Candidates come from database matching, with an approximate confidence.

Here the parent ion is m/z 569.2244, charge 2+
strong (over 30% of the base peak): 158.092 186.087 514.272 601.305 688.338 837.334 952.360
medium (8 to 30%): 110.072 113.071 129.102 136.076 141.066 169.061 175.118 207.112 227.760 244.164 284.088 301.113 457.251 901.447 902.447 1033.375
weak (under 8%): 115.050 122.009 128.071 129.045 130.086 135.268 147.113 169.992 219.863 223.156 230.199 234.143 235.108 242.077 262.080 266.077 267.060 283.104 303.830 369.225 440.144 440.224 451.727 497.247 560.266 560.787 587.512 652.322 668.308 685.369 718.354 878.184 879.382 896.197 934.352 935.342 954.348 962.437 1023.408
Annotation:
175.118	y1 +R
457.251	y4 +PGQ
514.272	y5 +G
601.305	y6 +S
688.338	y7 +S
837.334	y8 +C(+45.99)
952.360	y9 +D
186.087	b2 +NA
301.113	b3 +D
440.224	y4-NH3
497.247	y5-NH3
934.352	y9-H2O
935.342	y9-NH3
169.061	b2-NH3
283.104	b3-H2O
284.088	b3-NH3
158.092	a2
Best candidate: NADC(+45.99)SSGPGQR, very high
Modified residues: methylthio (MMTS) blocking on C4; Monoisotopic mass: 1136.4339 Da; Precursor mass error: +0.3 ppm; Backbone bonds with an ion: 7 of 10; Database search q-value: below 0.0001; Protein match: Cancer-related nucleoside-triphosphatase (NTPCR, Q9BSD7); Position in protein: 98-108; Precursor neutral mass: 1136.434 Da; Order not fixed by the main ion series: N1-A2, P8-Q10

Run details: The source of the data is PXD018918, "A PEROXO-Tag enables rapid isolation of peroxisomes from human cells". The analysed material came from Homo sapiens. The study introduces a peroxisome-targeted 3XHA epitope tag (PEROXO-Tag) and an anti-HA immunoprecipitation workflow for rapid isolation of peroxisomes from HEK293T cells, characterised by proteomics. Experimental condition: strain: HEK293T; material: whole-cell lysate; extract: none (whole-cell digest); pool: Control-PEROXO and HA-PEROXO cells combined, high pH fractionated. The protease here was trypsin. Spectra were acquired on Q Exactive HF-X.